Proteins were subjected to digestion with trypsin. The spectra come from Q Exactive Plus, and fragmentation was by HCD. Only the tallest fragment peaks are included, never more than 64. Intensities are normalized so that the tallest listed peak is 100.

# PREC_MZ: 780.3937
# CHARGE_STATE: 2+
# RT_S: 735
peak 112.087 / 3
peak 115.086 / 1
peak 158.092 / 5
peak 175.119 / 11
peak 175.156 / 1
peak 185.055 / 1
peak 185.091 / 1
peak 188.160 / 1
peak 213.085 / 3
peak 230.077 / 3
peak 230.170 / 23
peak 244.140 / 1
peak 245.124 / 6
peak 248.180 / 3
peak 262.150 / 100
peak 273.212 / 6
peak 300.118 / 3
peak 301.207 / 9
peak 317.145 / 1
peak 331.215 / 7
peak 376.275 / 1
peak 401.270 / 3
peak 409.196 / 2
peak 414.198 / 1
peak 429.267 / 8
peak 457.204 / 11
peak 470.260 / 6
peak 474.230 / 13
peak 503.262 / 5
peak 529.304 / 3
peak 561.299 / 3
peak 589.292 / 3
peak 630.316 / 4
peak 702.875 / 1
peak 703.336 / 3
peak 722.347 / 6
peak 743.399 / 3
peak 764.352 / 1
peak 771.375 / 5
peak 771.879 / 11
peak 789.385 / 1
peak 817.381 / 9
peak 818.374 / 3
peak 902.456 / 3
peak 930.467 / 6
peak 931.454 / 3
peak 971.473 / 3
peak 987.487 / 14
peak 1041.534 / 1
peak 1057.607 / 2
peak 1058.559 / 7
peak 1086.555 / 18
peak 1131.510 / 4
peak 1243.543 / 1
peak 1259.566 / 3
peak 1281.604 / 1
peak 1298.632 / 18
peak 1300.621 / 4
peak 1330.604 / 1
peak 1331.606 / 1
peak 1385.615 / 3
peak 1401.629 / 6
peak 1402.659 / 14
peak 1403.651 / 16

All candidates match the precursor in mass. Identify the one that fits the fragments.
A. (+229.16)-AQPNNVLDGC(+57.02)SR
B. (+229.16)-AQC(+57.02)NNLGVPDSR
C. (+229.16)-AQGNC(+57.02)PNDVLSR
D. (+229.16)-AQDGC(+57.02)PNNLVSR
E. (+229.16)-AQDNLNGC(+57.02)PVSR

B
How many b and y ions match? 7 for A, 17 for B, 8 for C, 7 for D and 8 for E.

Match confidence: 99%
Assignments: 112.087 -> R-NH3 immonium; 158.092 -> y(1)-NH3; 175.119 -> y(1); 185.091 -> internal PD-CO; 213.085 -> internal PD; 230.170 -> whole tag; 244.140 -> y(2)-H2O; 245.124 -> y(2)-NH3; 262.150 -> y(2); 273.212 -> a(1); 300.118 -> internal PDS; 301.207 -> b(1); 401.270 -> a(2); 429.267 -> b(2); 457.204 -> y(4)-NH3; 474.230 -> y(4); 561.299 -> a(3); 589.292 -> b(3); 630.316 -> y(6); 703.336 -> b(4); 743.399 -> y(7); 771.375 -> p-H2O^2+; 771.879 -> p-NH3^2+; 789.385 -> a(5); 817.381 -> b(5); 930.467 -> b(6); 971.473 -> y(9); 987.487 -> b(7); 1058.559 -> a(8); 1086.555 -> b(8); 1131.510 -> y(10); 1259.566 -> y(11); 1281.604 -> b(10)-NH3; 1298.632 -> b(10)